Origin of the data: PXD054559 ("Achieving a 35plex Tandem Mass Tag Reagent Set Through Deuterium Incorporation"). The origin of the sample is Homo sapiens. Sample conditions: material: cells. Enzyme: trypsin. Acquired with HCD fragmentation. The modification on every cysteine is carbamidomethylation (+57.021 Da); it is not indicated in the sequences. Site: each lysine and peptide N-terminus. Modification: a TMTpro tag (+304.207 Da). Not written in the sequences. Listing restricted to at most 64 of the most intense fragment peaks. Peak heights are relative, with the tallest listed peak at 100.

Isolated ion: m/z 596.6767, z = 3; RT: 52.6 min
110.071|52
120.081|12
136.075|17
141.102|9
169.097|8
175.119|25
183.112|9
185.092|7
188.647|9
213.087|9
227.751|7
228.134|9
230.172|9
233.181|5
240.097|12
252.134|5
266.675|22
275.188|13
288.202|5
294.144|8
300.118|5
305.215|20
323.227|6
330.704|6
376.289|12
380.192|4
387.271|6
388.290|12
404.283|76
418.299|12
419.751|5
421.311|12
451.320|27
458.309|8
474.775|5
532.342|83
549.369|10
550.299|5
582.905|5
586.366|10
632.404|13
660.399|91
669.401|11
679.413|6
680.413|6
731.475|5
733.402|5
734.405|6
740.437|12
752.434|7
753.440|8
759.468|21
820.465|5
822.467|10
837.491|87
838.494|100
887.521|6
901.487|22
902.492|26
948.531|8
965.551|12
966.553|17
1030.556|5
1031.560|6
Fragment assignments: 175.119 is y1, 288.202 is y2, 387.271 is y3, 458.309 is y4, 586.366 is y5, 733.402 is y6, 901.487 is y8, 404.283 is b1, 532.342 is b2, 660.399 is b3, 759.468 is b4, 887.521 is b5, 669.401 is y6-CH4SO, 740.437 is y7-CH4SO, 837.491 is y8-CH4SO, 965.551 is y9-CH4SO, 376.289 is a1, 632.404 is a3, 731.475 is a4, 305.215 is intact tag
Candidate sequences:
* VQQVQPAM[Oxidation]QAVIR: very strong
Mods: oxidation on M8
Formula: C71[13C]7H135N21[15N]2O22S
Error: +1.9 ppm
Explained intensity: 49%
Bonds covered: 11 of 12
From protein: Protein Niban 2 (NIBAN2, Q96TA1)
Protein's organism: Homo sapiens